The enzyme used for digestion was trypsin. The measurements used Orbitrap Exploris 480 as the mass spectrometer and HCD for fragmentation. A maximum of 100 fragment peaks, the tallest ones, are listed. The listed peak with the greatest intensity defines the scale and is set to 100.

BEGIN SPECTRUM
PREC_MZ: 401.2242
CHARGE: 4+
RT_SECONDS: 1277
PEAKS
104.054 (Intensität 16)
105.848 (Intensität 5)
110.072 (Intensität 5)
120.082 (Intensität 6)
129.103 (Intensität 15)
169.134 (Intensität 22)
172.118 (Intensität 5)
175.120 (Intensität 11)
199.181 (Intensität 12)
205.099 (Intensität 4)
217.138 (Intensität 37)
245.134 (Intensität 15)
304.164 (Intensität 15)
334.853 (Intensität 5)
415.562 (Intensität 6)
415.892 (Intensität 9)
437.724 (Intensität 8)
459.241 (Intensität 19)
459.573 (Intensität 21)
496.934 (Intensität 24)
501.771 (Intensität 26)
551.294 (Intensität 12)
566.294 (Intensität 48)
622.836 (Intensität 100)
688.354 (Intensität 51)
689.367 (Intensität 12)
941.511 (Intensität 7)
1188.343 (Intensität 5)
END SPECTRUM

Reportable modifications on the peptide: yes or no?
None to report.

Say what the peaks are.
M immonium at 104.054; y1 at 175.120; a2 at 199.181; internal LM-CO at 217.138; internal LM at 245.134; y2 at 304.164; y8^3 at 334.853; y10^3 at 415.562; y7^2 at 437.724; y11^3 at 459.241; y11^3 M+1 at 459.573; y12^3 at 496.934; y8^2 at 501.771; y9^2 at 566.294; y10^2 at 622.836; y11^2 at 688.354

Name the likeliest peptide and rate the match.
ILMLEKGRDLEER 99%

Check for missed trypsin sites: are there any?
2 found, after K6 and R8.

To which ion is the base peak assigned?
At m/z 622.836: y10^2, corresponding to the last 10 residues (LEKGRDLEER), charge 2+.

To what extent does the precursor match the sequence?
The mass error is +4.4 ppm, as the calculated m/z is 401.2224.

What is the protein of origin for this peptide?
FAD-dependent protein C-terminal domain-containing protein (SAMN02745219_00819, A0A1M6D481, Desulfofundulus thermosubterraneus), residues 32 to 44.